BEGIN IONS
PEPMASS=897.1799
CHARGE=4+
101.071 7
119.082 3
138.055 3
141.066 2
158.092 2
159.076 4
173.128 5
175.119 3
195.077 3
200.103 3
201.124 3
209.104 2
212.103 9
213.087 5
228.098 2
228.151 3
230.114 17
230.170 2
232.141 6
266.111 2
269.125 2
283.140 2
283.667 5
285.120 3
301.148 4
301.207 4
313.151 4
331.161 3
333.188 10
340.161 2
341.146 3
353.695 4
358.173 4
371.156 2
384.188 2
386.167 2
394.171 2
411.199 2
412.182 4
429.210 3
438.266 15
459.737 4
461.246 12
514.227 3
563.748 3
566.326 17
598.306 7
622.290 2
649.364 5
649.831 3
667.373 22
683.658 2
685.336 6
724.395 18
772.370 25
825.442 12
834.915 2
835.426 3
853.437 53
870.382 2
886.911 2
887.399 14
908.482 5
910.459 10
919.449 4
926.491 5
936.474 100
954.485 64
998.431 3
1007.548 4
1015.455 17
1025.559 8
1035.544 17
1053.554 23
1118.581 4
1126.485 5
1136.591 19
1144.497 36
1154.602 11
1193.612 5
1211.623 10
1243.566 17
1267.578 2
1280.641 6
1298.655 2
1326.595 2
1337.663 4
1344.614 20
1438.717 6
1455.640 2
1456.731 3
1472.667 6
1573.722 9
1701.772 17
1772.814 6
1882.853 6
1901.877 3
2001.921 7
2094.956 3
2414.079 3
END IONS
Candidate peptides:
1. (tmt)-AHQTGETVTGSGTQTQAGATQTVEQDSSHQTGR [99%]
Calculated mass: 3584.6890 Da; Mass error: +0.4 ppm; Bonds covered: 29 of 32; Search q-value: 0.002; Protein: Cornulin (CRNN, Q9UBG3); Protein positions: 220-252; Organism: Homo sapiens
Matched peaks: 101.071 [Q immonium]; 141.066 [internal TG-H2O]; 158.092 [y1-NH3]; 159.076 [internal TG]; 173.128 [internal TV-CO]; 175.119 [y1]; 200.103 [internal QA]; 201.124 [internal TV]; 212.103 [internal QT-H2O]; 230.114 [internal QT]; 230.170 [cleaved tag]; 232.141 [y2]; 283.667 [b3++]; 301.207 [b1]; 313.151 [internal TQT-H2O]; 331.161 [internal TQT]; 333.188 [y3]; 340.161 [internal QTQ-H2O]; 353.695 [b5-H2O++]; 358.173 [internal QTQ]; 429.210 [internal QTQA]; 438.266 [b2]; 461.246 [y4]; 563.748 [y10-H2O++]; 566.326 [b3]; 598.306 [y5]; 622.290 [y11++]; 649.364 [b4-H2O]; 649.831 [b11++]; 667.373 [b4]; 685.336 [y6]; 724.395 [b5]; 772.370 [y7]; 825.442 [a6]; 835.426 [b6-H2O]; 853.437 [b6]; 886.911 [y17++]; 887.399 [y8]; 926.491 [a7]; 936.474 [b7-H2O]; 954.485 [b7]; 998.431 [y9-NH3]; 1015.455 [y9]; 1025.559 [a8]; 1035.544 [b8-H2O]; 1053.554 [b8]; 1126.485 [y10-H2O]; 1136.591 [b9-H2O]; 1144.497 [y10]; 1154.602 [b9]; 1193.612 [b10-H2O]; 1211.623 [b10]; 1243.566 [y11]; 1280.641 [b11-H2O]; 1298.655 [b11]; 1326.595 [y12-H2O]; 1337.663 [b12-H2O]; 1344.614 [y12]; 1438.717 [b13-H2O]; 1455.640 [y13-NH3]; 1456.731 [b13]; 1472.667 [y13]; 1573.722 [y14]; 1701.772 [y16]; 1772.814 [y17]; 1882.853 [y18-H2O]; 2001.921 [y19]; 2414.079 [y24-H2O]

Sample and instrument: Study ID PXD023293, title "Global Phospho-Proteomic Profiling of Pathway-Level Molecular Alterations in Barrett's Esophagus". The sample was taken from Homo sapiens. Sample details: material: esophageal biopsy; multiplexed: Barrett's esophagus, paired adjacent normal and non-Barrett's control biopsies. The digestion used trypsin. Data acquired on Q Exactive HF-X. Multiply charged fragments may be listed at their singly charged m/z, since the data were charge-deconvoluted.